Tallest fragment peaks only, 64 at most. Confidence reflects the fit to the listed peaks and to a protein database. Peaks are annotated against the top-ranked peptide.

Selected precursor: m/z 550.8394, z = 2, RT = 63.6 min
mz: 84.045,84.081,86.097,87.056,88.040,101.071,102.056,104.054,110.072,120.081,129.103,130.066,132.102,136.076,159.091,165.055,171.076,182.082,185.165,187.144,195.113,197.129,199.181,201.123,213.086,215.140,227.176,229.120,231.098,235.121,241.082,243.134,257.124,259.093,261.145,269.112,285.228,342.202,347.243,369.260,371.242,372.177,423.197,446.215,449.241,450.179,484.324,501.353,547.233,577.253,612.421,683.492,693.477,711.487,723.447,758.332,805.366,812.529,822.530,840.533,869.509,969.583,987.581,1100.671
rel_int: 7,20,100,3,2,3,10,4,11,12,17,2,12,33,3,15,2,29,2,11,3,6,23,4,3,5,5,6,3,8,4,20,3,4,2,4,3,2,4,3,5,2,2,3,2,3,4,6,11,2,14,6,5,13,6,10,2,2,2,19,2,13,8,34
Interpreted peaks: 84.045 imm(E-H2O), 84.081 imm(K-NH3), 86.097 imm(L/I), 102.056 imm(E), 132.102 y1, 187.144 a2, 197.129 b2-H2O, 201.123 int VE-CO, 215.140 b2, 229.120 int VE, 231.098 int EE-CO, 241.082 int EE-H2O, 243.134 y2-H2O, 259.093 int EE, 261.145 y2, 347.243 b6-H2O++, 371.242 b3, 372.177 y3-H2O, 484.324 b4, 612.421 b5, 683.492 a6, 693.477 b6-H2O, 711.487 b6, 822.530 b7-H2O, 840.533 b7, 869.509 y7-NH3, 969.583 b8, 1100.671 p
Best candidate: TLRLKVEEL [0.99]
Mods: none | Chemical formula: C49H89N13O15 | Error: +3.8 ppm | Backbone bonds with an ion: 7 of 8 | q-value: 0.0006

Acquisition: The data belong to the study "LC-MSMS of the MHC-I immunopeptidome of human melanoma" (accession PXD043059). Origin (species): Homo sapiens. Protease: none. Instrument used: orbitrap.